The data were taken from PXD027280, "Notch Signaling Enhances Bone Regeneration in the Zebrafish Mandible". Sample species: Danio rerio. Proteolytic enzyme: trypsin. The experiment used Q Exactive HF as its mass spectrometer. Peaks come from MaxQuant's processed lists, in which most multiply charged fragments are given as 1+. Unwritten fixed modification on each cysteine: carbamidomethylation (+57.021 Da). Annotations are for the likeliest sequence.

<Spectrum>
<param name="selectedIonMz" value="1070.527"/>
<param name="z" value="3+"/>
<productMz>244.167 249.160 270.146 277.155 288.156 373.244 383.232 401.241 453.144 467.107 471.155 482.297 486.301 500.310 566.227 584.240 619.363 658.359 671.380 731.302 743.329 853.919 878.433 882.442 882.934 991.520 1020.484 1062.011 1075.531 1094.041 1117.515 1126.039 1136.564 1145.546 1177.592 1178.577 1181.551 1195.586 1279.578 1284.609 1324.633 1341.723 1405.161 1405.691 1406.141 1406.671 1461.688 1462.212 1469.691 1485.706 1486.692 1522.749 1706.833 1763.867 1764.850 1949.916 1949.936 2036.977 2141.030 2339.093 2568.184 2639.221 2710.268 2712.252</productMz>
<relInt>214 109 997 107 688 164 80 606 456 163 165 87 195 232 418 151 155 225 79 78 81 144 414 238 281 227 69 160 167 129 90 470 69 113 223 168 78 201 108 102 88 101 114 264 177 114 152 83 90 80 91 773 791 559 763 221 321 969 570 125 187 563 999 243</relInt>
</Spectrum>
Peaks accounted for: y(2) +PK at 244.167, y(4) +NK at 486.301, y(6) +GD at 658.359, y(8) +GY at 878.433, y(9) +L at 991.520, y(11) +GE at 1177.592, y(12) +F at 1324.633, y(14) +PT at 1522.749, y(16) +PS at 1706.833, y(16)^2+ at 853.919, y(17) +G at 1763.867, y(17)^2+ at 882.442, y(18) +W at 1949.936, y(19) +S at 2036.977, y(20)^2+ +I at 1075.531, y(21)^2+ +T at 1126.039, y(24) +DDS at 2568.184, y(24)^2+ at 1284.609, y(25) +A at 2639.221, y(26) +A at 2710.268, y(27)^2+ +V at 1405.161, y(28)^2+ +I at 1461.688, b(3) +SSI at 288.156, b(4) +I at 401.241, b(5) +V at 500.310, b(3)-H2O at 270.146, b(4)-H2O at 383.232, b(5)-H2O at 482.297, b(15)-H2O at 1485.706, a(4) at 373.244
Top hit: SSIIVAADDSTISWGPSPTFGELGYGDNKPK 99%
PTMs: none | Chemical formula: C143H217N35O49 | Calculated monoisotopic mass: 3208.5564 Da | Bond coverage: 19 of 30 | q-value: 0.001 | Protein match: Protein RCC2 homolog (rcc2, Q6NYE2) | Position in protein: 413-443 | Taxon: Danio rerio | Residues whose order the peaks leave open: S1-I3, D8-S10, P16-S17, P18-T19, G21-E22, G24-Y25, G26-D27, N28-K29, P30-K31